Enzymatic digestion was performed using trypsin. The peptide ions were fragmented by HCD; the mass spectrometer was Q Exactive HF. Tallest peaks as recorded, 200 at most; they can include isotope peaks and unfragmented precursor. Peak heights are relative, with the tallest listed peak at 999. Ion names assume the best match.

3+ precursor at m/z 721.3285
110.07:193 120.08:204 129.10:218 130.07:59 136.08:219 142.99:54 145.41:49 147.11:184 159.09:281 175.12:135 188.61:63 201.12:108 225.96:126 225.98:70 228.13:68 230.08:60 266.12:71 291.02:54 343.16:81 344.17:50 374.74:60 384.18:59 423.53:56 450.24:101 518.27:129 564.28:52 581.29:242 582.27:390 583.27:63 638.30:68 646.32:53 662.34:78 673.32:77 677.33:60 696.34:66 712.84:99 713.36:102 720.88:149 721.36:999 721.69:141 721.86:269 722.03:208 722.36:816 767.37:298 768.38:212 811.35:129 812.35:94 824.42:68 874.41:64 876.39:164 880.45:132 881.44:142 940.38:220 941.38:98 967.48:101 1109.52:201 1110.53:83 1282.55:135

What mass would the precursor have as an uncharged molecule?
Multiplying (m/z − 1.00728) by 3 gives a neutral mass of 2160.964 Da.

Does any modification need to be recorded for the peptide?
Affirmative: oxidation on M15.

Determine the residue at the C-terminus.
It is arginine (R).

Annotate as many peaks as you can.
- y1, 175.12
- y4, 582.27
- y6, 811.35
- y7, 940.38
- y10, 1282.55
- b2, 266.12
- b4, 450.24
- b5, 581.29
- b6, 767.37
- b6(2+), 384.18
- b7, 880.45
- b9, 1109.52
- y4-CH4SO, 518.27
- int(IN), 228.13
- int(ND), 230.08
- int(IND), 343.16
- immonium H, 110.07
- immonium Y, 136.08
- immonium W, 159.09
- b6 isotope, 768.38
- y6 isotope, 812.35
- y7 isotope, 941.38
- b9 isotope, 1110.53

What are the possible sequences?
HQAIMWINDIENDPM(ox)YR
Estimated probability: 0.99
Could also be: none close

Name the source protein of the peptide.
UDP-glucose ceramide glucosyltransferase-like 1 (UGGT2, A0A2U9CBK9), residues 431 to 447 (not unique: other genes encoding it, 1).

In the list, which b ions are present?
b2, b4, b5, b6, b7 and b9.

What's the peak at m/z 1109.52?
The m/z 1109.52 peak is b9, meaning the first 9 residues (HQAIMWIND), charge 1+.